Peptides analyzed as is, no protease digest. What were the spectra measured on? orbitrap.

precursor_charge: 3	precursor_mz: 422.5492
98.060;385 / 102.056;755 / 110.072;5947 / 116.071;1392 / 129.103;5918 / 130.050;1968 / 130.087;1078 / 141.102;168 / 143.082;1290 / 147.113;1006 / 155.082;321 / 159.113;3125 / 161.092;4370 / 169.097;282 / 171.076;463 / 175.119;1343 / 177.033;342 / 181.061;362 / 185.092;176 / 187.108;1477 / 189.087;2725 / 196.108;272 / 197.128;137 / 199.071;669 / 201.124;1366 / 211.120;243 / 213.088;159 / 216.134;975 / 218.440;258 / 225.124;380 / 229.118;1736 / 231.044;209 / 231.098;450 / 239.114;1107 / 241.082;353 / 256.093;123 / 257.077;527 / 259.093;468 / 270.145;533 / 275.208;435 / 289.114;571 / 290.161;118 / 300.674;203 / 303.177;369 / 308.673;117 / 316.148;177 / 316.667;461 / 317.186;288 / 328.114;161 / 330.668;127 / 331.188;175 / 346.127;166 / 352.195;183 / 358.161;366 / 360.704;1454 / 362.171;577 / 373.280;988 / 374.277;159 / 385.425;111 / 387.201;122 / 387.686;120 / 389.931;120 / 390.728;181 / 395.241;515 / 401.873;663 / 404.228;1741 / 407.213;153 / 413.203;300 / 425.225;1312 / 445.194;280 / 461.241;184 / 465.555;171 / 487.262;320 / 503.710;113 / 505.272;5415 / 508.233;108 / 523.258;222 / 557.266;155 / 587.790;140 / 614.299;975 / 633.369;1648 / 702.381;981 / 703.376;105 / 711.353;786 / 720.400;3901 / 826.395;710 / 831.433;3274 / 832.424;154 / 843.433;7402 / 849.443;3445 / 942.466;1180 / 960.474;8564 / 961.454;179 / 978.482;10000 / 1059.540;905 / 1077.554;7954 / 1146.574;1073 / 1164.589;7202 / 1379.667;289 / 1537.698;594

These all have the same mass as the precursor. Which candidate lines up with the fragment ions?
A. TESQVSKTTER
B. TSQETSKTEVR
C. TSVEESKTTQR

Choice C, TSVEESKTTQR. The matched b and y ions number 3 for A, 4 for B and 14 for C.

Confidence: firm
Peak assignments:
175.119,y(1)
303.177,y(2)
404.228,y(3)
505.272,y(4)
633.369,y(5)
317.186,y(5)++
720.400,y(6)
360.704,y(6)++
849.443,y(7)
425.225,y(7)++
978.482,y(8)
1077.554,y(9)
1164.589,y(10)
189.087,b(2)
387.201,y(3)-NH3
487.262,y(4)-H2O
308.673,y(5)-NH3++
703.376,y(6)-NH3
831.433,y(7)-H2O
832.424,y(7)-NH3
960.474,y(8)-H2O
961.454,y(8)-NH3
1059.540,y(9)-H2O
1146.574,y(10)-H2O
171.076,b(2)-H2O
270.145,b(3)-H2O
161.092,a(2)
159.113,int SV-CO
169.097,int SV-H2O
187.108,int SV
201.124,int VE-CO
216.134,int SK
229.118,int VE
231.098,int EE-CO
241.082,int EE-H2O
259.093,int EE
316.148,int SVE
328.114,int EES-H2O
346.127,int EES
358.161,int VEE
445.194,int SVEE
102.056,imm(E)